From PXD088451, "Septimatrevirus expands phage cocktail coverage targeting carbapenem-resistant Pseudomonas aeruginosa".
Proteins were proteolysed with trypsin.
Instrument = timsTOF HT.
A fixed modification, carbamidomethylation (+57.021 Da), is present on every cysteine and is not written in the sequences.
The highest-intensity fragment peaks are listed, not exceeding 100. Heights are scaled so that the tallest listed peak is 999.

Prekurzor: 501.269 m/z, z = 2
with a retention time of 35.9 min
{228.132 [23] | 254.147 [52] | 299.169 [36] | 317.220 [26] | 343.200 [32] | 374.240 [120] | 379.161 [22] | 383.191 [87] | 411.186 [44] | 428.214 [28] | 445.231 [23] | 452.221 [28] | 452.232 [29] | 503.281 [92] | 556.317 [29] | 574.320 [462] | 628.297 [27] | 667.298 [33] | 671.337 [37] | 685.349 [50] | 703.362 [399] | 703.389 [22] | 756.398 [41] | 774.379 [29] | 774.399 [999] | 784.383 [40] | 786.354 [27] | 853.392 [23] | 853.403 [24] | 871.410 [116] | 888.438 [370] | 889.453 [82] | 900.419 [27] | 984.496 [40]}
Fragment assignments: 317.220 y3 +LGK | 374.240 y4 +G | 503.281 y5 +E | 574.320 y6 +A | 703.362 y7 +E | 774.399 y8 +A | 888.438 y9 +N | 228.132 b2 +LN | 299.169 b3 +A | 428.214 b4 +E | 628.297 b6 +AE | 685.349 y7-H2O | 871.410 y9-NH3 | 411.186 b4-NH3 | 667.298 b7-H2O
Suggested sequence: LNAEAEGLGK, 0.99
Modified residues: none; Theoretical neutral mass: 1000.5189 Da; Intensity explained: 80%; Bond coverage: 7 of 9; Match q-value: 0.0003; Residues the ladder does not order: L8-K10